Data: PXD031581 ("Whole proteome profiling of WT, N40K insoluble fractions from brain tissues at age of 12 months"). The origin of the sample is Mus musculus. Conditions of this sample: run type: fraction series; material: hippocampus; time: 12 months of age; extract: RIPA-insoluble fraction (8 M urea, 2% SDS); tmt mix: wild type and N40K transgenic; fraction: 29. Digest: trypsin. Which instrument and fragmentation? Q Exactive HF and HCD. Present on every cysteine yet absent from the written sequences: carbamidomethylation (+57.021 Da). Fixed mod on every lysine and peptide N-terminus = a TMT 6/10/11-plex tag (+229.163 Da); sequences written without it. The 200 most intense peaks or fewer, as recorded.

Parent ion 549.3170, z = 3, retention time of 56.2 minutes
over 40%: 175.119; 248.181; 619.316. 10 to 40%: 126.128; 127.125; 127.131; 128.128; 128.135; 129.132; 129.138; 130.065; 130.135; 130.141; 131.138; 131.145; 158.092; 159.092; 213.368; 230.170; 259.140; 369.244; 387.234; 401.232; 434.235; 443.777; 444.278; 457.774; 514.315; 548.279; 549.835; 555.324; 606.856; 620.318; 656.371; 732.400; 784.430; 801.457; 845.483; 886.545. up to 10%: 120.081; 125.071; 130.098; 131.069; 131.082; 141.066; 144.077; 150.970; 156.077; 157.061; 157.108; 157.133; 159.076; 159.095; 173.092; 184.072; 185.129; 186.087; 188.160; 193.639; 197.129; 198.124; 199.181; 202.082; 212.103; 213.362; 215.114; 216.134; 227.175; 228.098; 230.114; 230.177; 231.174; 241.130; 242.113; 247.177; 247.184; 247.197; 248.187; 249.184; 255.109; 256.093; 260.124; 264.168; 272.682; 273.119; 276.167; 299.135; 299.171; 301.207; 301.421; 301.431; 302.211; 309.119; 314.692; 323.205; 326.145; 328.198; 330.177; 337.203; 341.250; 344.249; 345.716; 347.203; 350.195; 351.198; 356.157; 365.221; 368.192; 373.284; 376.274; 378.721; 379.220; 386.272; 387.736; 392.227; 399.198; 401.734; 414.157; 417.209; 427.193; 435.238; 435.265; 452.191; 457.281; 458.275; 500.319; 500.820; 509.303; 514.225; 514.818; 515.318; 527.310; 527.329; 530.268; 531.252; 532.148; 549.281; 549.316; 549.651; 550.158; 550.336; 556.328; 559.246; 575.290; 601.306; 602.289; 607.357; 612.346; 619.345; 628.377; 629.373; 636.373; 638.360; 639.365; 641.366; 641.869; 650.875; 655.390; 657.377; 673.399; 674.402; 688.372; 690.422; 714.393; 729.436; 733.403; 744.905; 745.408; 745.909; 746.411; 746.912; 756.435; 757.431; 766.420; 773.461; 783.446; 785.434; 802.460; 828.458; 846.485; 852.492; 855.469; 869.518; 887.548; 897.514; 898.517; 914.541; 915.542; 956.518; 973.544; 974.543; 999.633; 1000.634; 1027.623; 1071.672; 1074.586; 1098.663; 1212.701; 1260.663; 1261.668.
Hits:
* RWTQLLANSATR [confident, 99%]
Mods: only the fixed ones
Monoisotopic mass: 1644.9263 Da
Share of listed intensity explained: 62%
Cleavages seen: 11 of 11
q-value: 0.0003
Source protein: Spectrin alpha chain, non-erythrocytic 1 (Sptan1, P16546)
Protein positions: 2064-2075
Species: Mus musculus
Fragment matches: tag reporter 126.128, tag reporter 127.125, tag reporter 127.131, tag reporter 128.128, tag reporter 128.135, tag reporter 129.132, tag reporter 129.138, tag reporter 130.135, tag reporter 130.141, internal SA-CO 131.082, tag reporter 131.138, tag reporter 131.145, internal SA-H2O 141.066, y1-H2O 157.108, internal LA-CO 157.133, y1-NH3 158.092, internal SA 159.076, W immonium 159.092, y1-NH3 13C 159.095, internal AT 173.092, y1 175.119, internal NS-H2O 184.072, internal LA 185.129, internal AN 186.087, b1++ 193.639, internal LL-CO 199.181, internal NS 202.082, internal TQ-H2O 212.103, internal LL 227.175, internal TQ 230.114, whole tag 230.170, whole tag 13C 231.174, internal SAT-H2O 242.113, internal ANS-H2O 255.109, y2-NH3 259.140, internal SAT 260.124, internal ANS 273.119, y2 276.167, internal LAN 299.171, b3-H2O++ 328.198, y3-NH3 330.177, b3++ 337.203, y3 347.203, b1 386.272, b4-H2O++ 392.227, b4++ 401.232, b4++ 13C 401.734, y4-NH3 417.209, y4 434.235, y4 13C 435.238, b5++ 457.774, b5++ 13C 458.275, b6++ 514.315, b6++ 13C 514.818, b6++ 13C2 515.318, y5-H2O 530.268, y5-NH3 531.252, precursor+++ 549.316, precursor+++ 13C 549.651, b2-NH3 555.324, b2-NH3 13C 556.328, y6-H2O 601.306, y6-NH3 602.289, b8++ 606.856, b8++ 13C 607.357, y6 619.316, y6 13C 620.318, b9-H2O++ 641.366, b9-H2O++ 13C 641.869, b3-H2O 655.390, b3-NH3 656.371, b3-NH3 13C 657.377, b3 673.399, b3 13C 674.402, y7-H2O 714.393, y7 732.400, y7 13C 733.403, a4 773.461, b4-H2O 783.446, b4-NH3 784.430, b4-NH3 13C 785.434, b4 801.457, b4 13C 802.460, y8-NH3 828.458, y8 845.483, y8 13C 846.485, a5 886.545, a5 13C 887.548, b5-NH3 897.514, b5-NH3 13C 898.517, b5 914.541, b5 13C 915.542, y9-NH3 956.518, y9 973.544, y9 13C 974.543, a6 999.633, a6 13C 1000.634, b6 1027.623, y10 1074.586, b7 1098.663, b8 1212.701, y11 1260.663, y11 13C 1261.668